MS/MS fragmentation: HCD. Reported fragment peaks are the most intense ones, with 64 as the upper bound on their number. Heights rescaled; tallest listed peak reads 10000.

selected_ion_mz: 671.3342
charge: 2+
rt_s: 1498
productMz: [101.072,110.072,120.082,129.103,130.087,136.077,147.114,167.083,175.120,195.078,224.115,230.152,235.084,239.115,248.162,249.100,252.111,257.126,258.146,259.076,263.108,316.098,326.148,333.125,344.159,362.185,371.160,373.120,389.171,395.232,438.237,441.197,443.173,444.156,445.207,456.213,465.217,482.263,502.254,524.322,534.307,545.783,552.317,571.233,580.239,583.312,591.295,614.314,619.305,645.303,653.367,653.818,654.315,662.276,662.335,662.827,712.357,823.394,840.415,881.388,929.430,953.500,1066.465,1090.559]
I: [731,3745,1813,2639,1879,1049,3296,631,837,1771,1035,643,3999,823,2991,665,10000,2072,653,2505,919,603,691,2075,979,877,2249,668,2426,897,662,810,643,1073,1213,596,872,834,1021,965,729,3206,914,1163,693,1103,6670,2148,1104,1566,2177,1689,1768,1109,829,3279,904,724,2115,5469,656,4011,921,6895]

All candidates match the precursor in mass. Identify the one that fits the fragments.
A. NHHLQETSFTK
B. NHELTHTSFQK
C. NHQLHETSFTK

The peptide is NHHLQETSFTK (A). Ion matches (b and y): 14 for A, 5 for B and 10 for C.

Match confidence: near certain
Peak labels: 101.07 imm(Q) | 110.07 imm(H) | 120.08 imm(F) | 129.10 y1-H2O | 130.09 y1-NH3 | 147.11 y1 | 224.12 a2 | 230.15 y2-H2O | 235.08 b2-NH3 | 248.16 y2 | 252.11 b2 | 371.16 b3-H2O | 389.17 b3 | 395.23 y3 | 465.22 b8-H2O²⁺ | 482.26 y4 | 502.25 b4 | 545.78 y9²⁺ | 583.31 y5 | 614.31 y10²⁺ | 662.34 precursor-H2O²⁺ | 662.83 precursor-NH3²⁺ | 712.36 y6 | 823.39 y7-NH3 | 840.42 y7 | 929.43 b8-H2O | 953.50 y8 | 1090.56 y9